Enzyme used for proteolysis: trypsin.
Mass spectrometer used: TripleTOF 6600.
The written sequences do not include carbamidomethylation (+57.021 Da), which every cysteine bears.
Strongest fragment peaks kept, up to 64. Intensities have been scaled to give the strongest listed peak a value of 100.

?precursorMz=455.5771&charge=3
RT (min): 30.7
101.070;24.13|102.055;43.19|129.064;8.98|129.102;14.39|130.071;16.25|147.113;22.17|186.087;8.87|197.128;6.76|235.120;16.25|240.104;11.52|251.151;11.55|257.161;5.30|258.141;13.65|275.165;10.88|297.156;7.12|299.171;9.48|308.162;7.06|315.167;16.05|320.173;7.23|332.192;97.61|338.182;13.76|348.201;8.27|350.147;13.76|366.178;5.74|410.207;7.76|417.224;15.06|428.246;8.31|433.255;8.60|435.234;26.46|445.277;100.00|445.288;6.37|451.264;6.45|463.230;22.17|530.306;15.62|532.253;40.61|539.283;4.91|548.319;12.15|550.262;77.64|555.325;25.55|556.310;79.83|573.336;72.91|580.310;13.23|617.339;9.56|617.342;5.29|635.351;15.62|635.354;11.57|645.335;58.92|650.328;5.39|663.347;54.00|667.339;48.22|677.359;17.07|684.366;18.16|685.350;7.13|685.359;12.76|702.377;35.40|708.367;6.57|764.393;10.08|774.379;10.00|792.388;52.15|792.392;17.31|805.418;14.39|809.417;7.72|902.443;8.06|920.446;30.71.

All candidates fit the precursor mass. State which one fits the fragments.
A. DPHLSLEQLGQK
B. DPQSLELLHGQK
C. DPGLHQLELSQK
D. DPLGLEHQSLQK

Selected: A, DPHLSLEQLGQK. Matching the b and y ions to the spectrum gives 11 for A, 2 for B, 2 for C and 2 for D.

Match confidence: very strong, 99%
Assignments: 101.07 immonium Q | 102.06 immonium E | 129.10 y1-H2O | 147.11 y1 | 186.09 GQ internal | 235.12 PH internal | 251.15 HL internal | 257.16 y2-H2O | 299.17 QLG internal | 315.17 y3-NH3 | 320.17 HLS-H2O internal | 332.19 y3 | 338.18 HLS internal | 348.20 PHL internal | 350.15 b3 | 428.25 y4-NH3 | 435.23 a4 | 445.28 y4 | 451.26 HLSL internal | 463.23 b4 | 532.25 b5-H2O | 548.32 PHLSL internal | 550.26 b5 | 556.31 y5-NH3 | 573.34 y5 | 635.35 a6 | 645.34 b6-H2O | 663.35 b6 | 677.36 PHLSLE internal | 684.37 y6-H2O | 685.35 y6-NH3 | 702.38 y6 | 764.39 a7 | 774.38 b7-H2O | 792.39 b7 | 902.44 b8-H2O | 920.45 b8